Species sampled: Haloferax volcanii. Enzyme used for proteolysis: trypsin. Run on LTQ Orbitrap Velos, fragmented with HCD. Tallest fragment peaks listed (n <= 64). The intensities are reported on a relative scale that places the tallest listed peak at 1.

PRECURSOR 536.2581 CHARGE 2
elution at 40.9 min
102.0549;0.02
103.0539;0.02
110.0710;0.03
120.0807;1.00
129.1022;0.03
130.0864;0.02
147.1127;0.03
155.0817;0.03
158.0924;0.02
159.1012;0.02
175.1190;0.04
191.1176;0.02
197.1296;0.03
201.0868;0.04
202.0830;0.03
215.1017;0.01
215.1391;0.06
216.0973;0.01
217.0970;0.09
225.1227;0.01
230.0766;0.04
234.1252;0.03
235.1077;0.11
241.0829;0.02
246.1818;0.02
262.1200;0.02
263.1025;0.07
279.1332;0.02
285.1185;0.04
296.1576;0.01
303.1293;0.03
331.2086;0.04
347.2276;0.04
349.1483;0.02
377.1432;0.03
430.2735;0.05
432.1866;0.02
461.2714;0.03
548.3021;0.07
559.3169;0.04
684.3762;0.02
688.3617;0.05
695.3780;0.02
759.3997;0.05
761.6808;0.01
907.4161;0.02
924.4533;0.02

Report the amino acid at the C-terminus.
Lysine, i.e. K.

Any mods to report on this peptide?
No, none.

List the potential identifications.
FDNFSNTVK
Certainty: near certain, 99%

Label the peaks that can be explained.
- 120.08: Imm-F
- 129.10: y1-H2O
- 130.09: y1-NH3
- 147.11: y1
- 202.08: int(SN)
- 216.10: int(NT)
- 230.08: int(DN)
- 234.13: int(NF-CO)
- 235.11: a2
- 246.18: y2
- 262.12: int(NF)
- 263.10: b2
- 285.12: int(SNT-H2O)
- 303.13: int(SNT)
- 347.23: y3
- 349.15: a3
- 377.14: b3
- 461.27: y4
- 548.30: y5
- 695.38: y6
- 907.42: y8-NH3
- 924.45: y8

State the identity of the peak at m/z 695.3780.
The peak at m/z 695.3780 comes from y6, that is, the last 6 residues (FSNTVK), charge 1+.